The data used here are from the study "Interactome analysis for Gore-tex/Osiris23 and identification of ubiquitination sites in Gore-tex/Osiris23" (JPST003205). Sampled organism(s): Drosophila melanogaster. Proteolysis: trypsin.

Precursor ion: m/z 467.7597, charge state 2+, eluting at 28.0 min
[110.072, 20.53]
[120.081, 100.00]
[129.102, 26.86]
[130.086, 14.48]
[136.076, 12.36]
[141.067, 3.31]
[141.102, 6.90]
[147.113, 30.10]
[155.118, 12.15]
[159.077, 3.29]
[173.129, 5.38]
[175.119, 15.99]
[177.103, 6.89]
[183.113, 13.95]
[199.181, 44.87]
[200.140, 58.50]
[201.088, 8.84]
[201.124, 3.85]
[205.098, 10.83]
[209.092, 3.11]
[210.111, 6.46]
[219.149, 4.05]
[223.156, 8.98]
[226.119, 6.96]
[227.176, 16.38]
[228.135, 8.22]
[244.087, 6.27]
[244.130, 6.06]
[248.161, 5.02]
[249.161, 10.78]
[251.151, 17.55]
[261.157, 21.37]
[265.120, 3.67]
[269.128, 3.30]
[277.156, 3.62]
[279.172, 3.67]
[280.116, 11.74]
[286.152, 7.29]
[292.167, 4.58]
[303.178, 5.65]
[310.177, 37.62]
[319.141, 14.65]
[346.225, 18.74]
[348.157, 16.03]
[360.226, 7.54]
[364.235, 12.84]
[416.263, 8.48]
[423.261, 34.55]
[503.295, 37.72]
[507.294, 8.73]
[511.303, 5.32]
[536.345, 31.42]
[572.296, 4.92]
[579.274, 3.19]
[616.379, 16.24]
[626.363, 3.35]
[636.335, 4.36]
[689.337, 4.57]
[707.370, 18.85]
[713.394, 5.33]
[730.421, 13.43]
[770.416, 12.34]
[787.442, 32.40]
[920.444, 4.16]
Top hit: FGNLSIQR
Posterior probability: 99%
Alternatives: none
Modifications: none
Molecular formula: C41H67N13O12
Calculated monoisotopic mass: 933.5032 Da
Precursor mass error: +1.7 ppm
Bonds covered: 7 of 7
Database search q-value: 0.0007
Order taken from the database: none
What each peak is: 175.119 (y1); 303.178 (y2); 416.263 (y3); 503.295 (y4); 616.379 (y5); 730.421 (y6); 787.442 (y7); 205.098 (b2); 319.141 (b3); 286.152 (y2-NH3); 713.394 (y6-NH3); 770.416 (y7-NH3); 177.103 (a2); 120.081 (imm. F)